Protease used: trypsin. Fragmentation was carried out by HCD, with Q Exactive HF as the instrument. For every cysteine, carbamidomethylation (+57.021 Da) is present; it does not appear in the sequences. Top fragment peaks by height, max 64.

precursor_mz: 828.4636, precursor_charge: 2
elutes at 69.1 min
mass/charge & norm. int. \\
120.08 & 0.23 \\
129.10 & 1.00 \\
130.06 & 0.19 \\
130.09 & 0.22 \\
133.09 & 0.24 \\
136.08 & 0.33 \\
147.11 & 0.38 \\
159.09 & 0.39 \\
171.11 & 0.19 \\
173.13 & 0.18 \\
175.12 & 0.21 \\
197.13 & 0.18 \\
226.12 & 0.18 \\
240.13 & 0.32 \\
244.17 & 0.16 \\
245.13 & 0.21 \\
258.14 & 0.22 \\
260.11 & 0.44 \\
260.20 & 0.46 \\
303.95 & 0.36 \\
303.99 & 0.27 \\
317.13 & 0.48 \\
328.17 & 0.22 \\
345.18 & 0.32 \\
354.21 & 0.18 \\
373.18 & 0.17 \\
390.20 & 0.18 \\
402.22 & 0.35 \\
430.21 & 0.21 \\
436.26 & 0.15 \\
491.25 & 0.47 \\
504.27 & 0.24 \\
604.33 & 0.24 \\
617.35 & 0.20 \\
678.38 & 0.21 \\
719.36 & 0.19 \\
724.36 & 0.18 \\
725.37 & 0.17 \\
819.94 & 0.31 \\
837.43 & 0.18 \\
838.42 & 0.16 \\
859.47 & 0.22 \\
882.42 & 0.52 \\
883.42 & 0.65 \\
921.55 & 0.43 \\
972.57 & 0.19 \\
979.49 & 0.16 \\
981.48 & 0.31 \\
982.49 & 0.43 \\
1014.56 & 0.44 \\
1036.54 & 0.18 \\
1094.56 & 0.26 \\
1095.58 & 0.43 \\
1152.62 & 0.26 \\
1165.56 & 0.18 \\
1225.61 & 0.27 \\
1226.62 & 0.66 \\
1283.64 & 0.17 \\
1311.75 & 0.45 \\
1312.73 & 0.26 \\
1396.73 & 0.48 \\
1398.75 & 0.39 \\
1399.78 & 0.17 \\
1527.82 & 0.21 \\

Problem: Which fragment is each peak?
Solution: 147.11 y1 +K, 260.20 y2 +L, 504.27 y4 +ED, 617.35 y5 +I, 859.47 y7 +EL, 972.57 y8 +L, 1311.75 y11 +PEL, 1398.75 y12 +S, 1527.82 y13 +E, 258.14 b2 +KE, 345.18 b3 +S, 1396.73 b12, 129.10 y1-H2O, 130.09 y1-NH3, 240.13 b2-H2O, 819.94 p-NH3 2+

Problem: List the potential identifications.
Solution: KESPELLELIEDLK - 0.99
Likely also present: GAMGIMLVYDITNEK (2+), giving 260.11 b3, 317.13 b4, 390.20 y3, 430.21 b5, 491.25 y4, 604.33 y5, 882.42 y7, 981.48 y8, 1225.61 y10